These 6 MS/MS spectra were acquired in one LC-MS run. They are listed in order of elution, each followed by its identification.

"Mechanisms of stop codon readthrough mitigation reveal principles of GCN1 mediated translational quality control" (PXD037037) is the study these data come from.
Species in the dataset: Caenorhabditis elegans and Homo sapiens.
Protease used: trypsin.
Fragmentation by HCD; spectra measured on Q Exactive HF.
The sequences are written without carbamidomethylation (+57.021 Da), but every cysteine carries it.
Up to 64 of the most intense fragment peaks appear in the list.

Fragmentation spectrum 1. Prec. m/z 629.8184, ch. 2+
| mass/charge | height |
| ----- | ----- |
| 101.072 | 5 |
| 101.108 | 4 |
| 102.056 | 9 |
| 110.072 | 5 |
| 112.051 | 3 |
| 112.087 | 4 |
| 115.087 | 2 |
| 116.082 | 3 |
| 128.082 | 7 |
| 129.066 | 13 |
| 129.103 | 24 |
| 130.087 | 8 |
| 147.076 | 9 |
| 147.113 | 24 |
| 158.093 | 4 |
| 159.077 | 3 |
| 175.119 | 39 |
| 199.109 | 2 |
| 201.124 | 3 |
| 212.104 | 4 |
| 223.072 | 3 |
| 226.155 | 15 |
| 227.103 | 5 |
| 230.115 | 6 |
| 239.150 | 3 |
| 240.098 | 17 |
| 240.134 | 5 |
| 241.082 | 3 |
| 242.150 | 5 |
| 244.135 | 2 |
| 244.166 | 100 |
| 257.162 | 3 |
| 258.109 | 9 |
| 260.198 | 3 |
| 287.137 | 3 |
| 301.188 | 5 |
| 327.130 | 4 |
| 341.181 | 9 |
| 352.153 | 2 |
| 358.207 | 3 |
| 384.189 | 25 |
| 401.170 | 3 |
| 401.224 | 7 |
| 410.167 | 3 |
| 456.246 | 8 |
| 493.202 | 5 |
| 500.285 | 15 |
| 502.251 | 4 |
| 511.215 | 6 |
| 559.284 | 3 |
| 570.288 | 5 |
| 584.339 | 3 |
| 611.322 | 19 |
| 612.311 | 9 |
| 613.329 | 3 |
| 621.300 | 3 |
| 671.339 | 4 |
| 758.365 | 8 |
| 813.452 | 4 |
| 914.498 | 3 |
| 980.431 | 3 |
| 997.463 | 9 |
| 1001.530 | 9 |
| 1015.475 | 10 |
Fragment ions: 101.072 [immonium Q], 101.108 [immonium K], 102.056 [a1+], 129.103 [y1-H2O+], 130.087 [y1-NH3+], 147.113 [y1+], 226.155 [y2-H2O+], 230.115 [a2+], 240.098 [b2-H2O+], 241.082 [b2-NH3+], 244.166 [y2+], 257.162 [QK internal], 258.109 [b2+], 327.130 [b3-H2O+], 341.181 [y3-H2O+], 358.207 [TQK internal], 456.246 [y4+], 584.339 [y5+], 621.300 [prec-NH3++], 813.452 [y7+], 914.498 [y8+], 997.463 [b9-H2O+], 1001.530 [y9+], 1015.475 [b9+]
Ranking:
* EQSTTQKPDPK 99%

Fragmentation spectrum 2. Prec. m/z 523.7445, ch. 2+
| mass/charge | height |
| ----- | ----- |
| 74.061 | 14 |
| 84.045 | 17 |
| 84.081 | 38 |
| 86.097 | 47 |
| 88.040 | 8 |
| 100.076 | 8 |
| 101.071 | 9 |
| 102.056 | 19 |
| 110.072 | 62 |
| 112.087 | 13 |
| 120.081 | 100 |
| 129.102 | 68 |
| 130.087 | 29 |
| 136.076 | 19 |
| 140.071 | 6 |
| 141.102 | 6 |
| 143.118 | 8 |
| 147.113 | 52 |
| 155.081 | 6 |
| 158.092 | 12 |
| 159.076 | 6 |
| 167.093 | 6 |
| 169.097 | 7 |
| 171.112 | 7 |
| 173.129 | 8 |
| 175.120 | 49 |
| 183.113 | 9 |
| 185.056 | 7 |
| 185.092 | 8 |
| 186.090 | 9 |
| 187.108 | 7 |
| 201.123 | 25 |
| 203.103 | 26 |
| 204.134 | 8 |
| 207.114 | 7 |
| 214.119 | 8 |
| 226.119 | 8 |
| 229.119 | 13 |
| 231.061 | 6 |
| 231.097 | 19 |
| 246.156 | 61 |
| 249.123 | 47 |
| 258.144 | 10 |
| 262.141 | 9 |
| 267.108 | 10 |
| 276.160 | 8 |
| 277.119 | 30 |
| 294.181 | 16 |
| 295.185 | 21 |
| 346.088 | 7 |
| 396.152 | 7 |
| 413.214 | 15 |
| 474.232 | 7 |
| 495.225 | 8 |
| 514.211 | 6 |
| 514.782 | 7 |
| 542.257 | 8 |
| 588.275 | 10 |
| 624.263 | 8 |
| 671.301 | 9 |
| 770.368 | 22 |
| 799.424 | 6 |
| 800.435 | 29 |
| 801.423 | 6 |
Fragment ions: 84.045 [immonium E-H2O], 84.081 [immonium K-NH3], 102.056 [immonium E], 110.072 [immonium H], 120.081 [immonium F], 129.102 [y1-H2O+], 130.087 [y1-NH3+], 147.113 [y1+], 249.123 [a2+], 258.144 [y2-H2O+], 277.119 [b2+], 396.152 [EEH internal], 413.214 [y3+], 542.257 [y4+], 671.301 [y5+], 770.368 [y6+]
Ranking:
* FEVEEHEK 99%

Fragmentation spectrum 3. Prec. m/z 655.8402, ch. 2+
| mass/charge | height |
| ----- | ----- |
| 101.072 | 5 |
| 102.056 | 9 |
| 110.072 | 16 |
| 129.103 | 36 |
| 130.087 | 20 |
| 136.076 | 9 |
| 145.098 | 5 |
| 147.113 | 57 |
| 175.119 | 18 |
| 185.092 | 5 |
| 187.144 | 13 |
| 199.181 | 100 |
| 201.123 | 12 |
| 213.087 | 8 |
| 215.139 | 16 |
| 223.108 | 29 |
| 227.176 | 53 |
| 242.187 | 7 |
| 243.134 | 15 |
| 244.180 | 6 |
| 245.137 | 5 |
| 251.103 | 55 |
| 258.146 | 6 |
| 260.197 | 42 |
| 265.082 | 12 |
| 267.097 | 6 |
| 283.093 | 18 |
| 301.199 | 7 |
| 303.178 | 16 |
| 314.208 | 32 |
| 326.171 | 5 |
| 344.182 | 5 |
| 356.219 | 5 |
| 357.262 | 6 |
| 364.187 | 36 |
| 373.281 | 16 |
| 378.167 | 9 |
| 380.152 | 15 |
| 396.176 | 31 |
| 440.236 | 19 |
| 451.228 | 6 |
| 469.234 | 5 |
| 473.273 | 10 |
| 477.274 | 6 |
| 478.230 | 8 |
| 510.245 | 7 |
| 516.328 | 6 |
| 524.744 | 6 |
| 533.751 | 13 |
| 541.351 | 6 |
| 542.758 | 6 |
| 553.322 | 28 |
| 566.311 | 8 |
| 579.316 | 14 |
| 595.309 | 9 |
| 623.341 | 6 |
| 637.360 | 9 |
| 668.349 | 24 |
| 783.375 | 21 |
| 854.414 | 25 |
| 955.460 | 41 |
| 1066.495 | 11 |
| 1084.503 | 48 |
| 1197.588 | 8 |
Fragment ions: 101.072 [immonium Q], 102.056 [immonium E], 110.072 [immonium H], 175.119 [y1+], 199.181 [a2+], 215.139 [LE-CO internal], 227.176 [b2+], 243.134 [LE internal], 303.178 [y2+], 326.171 [LET-H2O internal], 344.182 [LET internal], 356.219 [b3+], 440.236 [y3+], 478.230 [y8++], 533.751 [y9-H2O++], 542.758 [y9++], 553.322 [y4+], 668.349 [y5+], 783.375 [y6+], 854.414 [y7+], 955.460 [y8+], 1066.495 [y9-H2O+], 1084.503 [y9+], 1197.588 [y10+]
Ranking:
* ILETADDIHQR 99%

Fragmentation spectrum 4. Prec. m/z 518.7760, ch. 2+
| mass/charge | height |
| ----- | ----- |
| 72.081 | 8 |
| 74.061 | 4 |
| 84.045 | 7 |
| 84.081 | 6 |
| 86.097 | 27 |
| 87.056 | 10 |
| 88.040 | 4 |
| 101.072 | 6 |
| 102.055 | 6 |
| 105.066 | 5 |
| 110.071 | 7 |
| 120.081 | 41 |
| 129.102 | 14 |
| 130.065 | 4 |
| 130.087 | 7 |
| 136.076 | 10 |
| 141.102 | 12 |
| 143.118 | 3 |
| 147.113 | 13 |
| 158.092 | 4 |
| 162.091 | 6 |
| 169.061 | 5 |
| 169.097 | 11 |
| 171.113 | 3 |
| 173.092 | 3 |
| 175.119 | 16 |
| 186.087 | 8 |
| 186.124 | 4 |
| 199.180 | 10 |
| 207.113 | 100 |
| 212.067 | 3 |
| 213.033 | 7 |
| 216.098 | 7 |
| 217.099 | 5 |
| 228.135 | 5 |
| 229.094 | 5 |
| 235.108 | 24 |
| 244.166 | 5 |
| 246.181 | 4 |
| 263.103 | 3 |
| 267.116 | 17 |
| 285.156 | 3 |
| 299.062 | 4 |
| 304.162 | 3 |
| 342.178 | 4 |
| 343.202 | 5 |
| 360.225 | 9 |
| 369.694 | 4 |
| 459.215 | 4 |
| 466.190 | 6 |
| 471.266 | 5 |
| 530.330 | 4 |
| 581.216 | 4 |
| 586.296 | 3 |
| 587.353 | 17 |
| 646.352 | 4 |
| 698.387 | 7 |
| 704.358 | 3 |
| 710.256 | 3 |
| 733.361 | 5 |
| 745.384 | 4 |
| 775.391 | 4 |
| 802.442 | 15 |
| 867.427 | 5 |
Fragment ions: 72.081 [immonium V], 84.045 [immonium Q-NH3], 84.081 [immonium K-NH3], 86.097 [immonium L/I], 87.056 [immonium N], 101.072 [immonium Q], 120.081 [immonium F], 129.102 [y1-H2O+], 130.087 [y1-NH3+], 143.118 [GI-CO internal], 147.113 [y1+], 158.092 [QG-CO internal], 171.113 [GI internal], 186.087 [QG internal], 207.113 [a2+], 216.098 [SQ internal], 217.099 [b2-H2O+], 228.135 [IN internal], 235.108 [b2+], 246.181 [y2+], 285.156 [GIN internal], 342.178 [GGIN internal], 343.202 [y3-NH3+], 360.225 [y3+], 530.330 [y5+], 587.353 [y6+], 698.387 [y7-NH3+], 802.442 [y8+]
Ranking:
* SFSQGGINVK 99%

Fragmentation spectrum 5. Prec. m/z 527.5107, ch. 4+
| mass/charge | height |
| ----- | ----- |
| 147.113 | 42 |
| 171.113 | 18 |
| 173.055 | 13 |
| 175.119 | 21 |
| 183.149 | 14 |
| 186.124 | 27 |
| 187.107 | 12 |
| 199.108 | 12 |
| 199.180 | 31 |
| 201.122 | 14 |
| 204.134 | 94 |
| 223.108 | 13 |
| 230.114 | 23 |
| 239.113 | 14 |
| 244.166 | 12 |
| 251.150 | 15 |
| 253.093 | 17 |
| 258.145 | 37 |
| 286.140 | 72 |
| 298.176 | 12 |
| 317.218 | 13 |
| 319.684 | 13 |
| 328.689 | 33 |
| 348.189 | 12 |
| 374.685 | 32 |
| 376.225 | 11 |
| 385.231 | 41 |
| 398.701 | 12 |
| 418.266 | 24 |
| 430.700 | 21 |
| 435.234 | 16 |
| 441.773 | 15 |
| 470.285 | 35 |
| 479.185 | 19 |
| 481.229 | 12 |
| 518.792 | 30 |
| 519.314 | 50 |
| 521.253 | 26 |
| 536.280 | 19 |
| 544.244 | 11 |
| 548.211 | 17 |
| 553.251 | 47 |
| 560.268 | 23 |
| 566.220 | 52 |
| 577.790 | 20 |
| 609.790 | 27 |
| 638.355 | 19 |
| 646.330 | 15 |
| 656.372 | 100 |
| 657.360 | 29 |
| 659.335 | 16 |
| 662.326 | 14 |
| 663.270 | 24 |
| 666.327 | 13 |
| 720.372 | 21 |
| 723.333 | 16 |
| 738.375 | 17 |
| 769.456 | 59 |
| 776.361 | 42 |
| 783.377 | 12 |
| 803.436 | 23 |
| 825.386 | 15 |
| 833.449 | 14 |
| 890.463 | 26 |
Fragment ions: 147.113 [y1+], 186.124 [y2-H2O+], 187.107 [y2-NH3+], 204.134 [y2+], 230.114 [y5-H2O++], 258.145 [LSG internal], 286.140 [a3+], 348.189 [y4+], 398.701 [y8-CH4SO++], 430.700 [y8++], 479.185 [PEHD internal], 481.229 [y9++], 521.253 [y11-CH4SO++], 536.280 [b10-H2O++], 544.244 [y11-H2O++], 548.211 [b5-H2O+], 553.251 [y11++], 560.268 [y6-CH4SO+], 566.220 [b5+], 577.790 [y12-CH4SO++], 609.790 [y12++], 659.335 [y7-CH4SO+], 663.270 [b6+], 666.327 [y13++], 723.333 [y7+], 776.361 [b7+]
Ranking:
* SPEHDPIILSGTHVM[Oxidation]EGSGK 99%

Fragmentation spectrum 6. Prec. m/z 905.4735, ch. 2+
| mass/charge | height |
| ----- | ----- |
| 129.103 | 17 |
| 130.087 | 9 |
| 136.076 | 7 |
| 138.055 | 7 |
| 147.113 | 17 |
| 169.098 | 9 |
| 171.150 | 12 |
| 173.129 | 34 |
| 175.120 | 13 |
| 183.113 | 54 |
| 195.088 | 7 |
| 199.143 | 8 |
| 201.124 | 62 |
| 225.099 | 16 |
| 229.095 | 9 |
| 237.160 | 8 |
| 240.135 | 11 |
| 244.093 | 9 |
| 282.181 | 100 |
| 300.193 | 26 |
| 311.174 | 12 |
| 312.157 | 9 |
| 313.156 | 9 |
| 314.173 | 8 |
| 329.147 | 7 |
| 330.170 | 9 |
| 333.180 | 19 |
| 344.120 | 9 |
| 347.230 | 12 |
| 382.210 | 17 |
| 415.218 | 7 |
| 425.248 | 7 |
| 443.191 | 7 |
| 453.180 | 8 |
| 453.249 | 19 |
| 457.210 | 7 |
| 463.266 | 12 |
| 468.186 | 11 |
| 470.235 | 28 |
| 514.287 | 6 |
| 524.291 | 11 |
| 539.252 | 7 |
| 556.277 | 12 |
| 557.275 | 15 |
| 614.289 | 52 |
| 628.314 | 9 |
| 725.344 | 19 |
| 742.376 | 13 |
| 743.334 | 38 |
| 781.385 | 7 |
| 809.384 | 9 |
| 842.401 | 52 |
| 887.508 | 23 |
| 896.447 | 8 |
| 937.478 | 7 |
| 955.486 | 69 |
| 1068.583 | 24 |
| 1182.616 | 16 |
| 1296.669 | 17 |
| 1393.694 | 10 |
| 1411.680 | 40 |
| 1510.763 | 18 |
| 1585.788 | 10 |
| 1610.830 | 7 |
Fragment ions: 129.103 [y1-H2O+], 130.087 [y1-NH3+], 147.113 [y1+], 171.150 [VV-CO internal], 173.129 [a2+], 183.113 [b2-H2O+], 195.088 [HG internal], 199.143 [VV internal], 201.124 [b2+], 225.099 [SH internal], 229.095 [NN internal], 282.181 [b3-H2O+], 300.193 [b3+], 314.173 [VVD internal], 329.147 [VDN internal], 333.180 [y3+], 344.120 [DNN internal], 415.218 [TVVD internal], 443.191 [VDNN internal], 470.235 [y4+], 514.287 [b5+], 539.252 [y5-H2O+], 557.275 [y5+], 614.289 [y6+], 725.344 [b7-NH3+], 742.376 [b7+], 743.334 [y7+], 842.401 [y8+], 937.478 [y9-H2O+], 955.486 [y9+], 1068.583 [y10+], 1182.616 [y11+], 1296.669 [y12+], 1393.694 [y13-H2O+], 1411.680 [y13+], 1510.763 [y14+]
Ranking:
* VTVVDNNIIVEGSHGEK 99%